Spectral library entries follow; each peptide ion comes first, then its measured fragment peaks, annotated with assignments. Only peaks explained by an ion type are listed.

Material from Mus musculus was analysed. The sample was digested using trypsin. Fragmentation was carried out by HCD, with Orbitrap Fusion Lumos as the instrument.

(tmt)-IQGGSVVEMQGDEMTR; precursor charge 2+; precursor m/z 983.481
230.170: 1000 "intact tag"
536.248: 445 "y4"
315.259: 313 "a1"
343.254: 260 "b1"
771.454: 208 "b6"
999.565: 187 "b8"
870.523: 179 "b7"
175.119: 165 "y1"
672.387: 153 "b5"
471.312: 130 "b2"
407.207: 127 "y3"
1495.648: 120 "y14"
259.140: 107 "y2-17"
967.396: 98 "y8"
644.392: 79 "a5"
518.237: 73 "y4-18"
585.354: 70 "b4"
1605.697: 68 "y15-18"
158.092: 62 "y1-17"
1430.712: 54 "b12"
443.316: 53 "a2"
Reliability: firm

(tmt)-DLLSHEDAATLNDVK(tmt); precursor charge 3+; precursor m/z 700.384
520.266: 1000 "b7^2"
658.397: 490 "b4"
475.344: 314 "y2"
555.784: 299 "b8^2"
376.275: 280 "y1"
704.413: 260 "y4"
571.365: 246 "b3"
230.170: 188 "intact tag"
632.821: 158 "b10-18^2"
462.753: 151 "b6^2"
398.231: 149 "b5^2"
640.386: 149 "b4-18"
590.371: 134 "y3"
817.497: 133 "y5"
458.281: 132 "b2"
918.545: 125 "y6"
591.303: 97 "b9^2"
511.261: 92 "b7-18^2"
345.197: 87 "b1"
389.226: 81 "b5-18^2"
110.072: 73 "H immonium"
1039.524: 65 "b7"
989.581: 61 "y7"
767.460: 45 "a5"
795.454: 45 "b5"
546.780: 43 "b8-18^2"
687.387: 38 "y4-17"
382.135: 37 "internal HED"
1175.645: 36 "y9"
1110.562: 36 "b8"
430.286: 36 "a2"
469.168: 34 "internal SHED"
Reliability: firm